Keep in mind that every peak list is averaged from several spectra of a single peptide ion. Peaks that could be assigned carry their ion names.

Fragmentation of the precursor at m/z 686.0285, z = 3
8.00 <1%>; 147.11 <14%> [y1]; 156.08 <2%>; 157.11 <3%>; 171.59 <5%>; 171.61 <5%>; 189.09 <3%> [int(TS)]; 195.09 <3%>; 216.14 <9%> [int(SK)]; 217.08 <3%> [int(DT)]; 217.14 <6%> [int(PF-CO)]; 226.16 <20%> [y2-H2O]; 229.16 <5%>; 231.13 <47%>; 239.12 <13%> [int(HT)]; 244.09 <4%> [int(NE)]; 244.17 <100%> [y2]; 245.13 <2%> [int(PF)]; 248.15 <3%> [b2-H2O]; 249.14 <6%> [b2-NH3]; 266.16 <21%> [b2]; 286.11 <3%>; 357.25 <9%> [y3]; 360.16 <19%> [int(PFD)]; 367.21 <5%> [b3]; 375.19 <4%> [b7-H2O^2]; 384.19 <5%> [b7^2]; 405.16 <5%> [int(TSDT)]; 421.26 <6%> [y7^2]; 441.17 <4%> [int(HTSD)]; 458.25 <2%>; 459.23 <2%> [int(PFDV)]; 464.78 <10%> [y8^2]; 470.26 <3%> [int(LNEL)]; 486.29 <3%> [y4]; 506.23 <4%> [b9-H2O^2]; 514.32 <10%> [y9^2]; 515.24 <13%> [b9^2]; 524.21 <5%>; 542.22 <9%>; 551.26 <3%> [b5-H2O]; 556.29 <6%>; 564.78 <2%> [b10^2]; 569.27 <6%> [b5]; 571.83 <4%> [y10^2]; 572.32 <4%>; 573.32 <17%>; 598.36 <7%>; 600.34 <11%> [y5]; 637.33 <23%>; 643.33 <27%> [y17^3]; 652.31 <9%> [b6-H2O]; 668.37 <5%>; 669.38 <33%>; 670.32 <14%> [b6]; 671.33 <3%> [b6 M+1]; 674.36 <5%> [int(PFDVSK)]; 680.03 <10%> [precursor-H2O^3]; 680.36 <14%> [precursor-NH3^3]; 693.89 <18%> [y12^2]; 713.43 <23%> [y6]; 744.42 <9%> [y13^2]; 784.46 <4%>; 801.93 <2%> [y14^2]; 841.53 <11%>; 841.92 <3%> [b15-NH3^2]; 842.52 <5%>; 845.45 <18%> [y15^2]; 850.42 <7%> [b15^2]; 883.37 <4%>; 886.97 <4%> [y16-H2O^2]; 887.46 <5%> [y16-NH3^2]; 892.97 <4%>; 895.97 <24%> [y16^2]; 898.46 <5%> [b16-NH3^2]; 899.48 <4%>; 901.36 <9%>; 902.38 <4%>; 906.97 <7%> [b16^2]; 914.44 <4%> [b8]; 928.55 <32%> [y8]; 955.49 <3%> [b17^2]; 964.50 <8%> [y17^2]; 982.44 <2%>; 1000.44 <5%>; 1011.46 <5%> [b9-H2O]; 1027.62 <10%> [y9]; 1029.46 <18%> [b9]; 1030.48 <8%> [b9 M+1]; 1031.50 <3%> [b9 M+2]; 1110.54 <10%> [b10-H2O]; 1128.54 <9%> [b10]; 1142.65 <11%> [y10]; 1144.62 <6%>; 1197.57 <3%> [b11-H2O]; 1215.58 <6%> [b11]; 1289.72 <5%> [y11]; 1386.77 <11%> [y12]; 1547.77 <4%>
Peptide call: KHTSDTPFDVSKLNELPK (confidence 0.99)
Modifications: none
Theoretical neutral mass: 2055.0637 Da
Protein match: L-asparaginase 2 (ansB, P00805)
Organism: Escherichia coli
Order not shown by the fragments: none

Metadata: organism=Escherichia coli. Peptide fragmentation: HCD.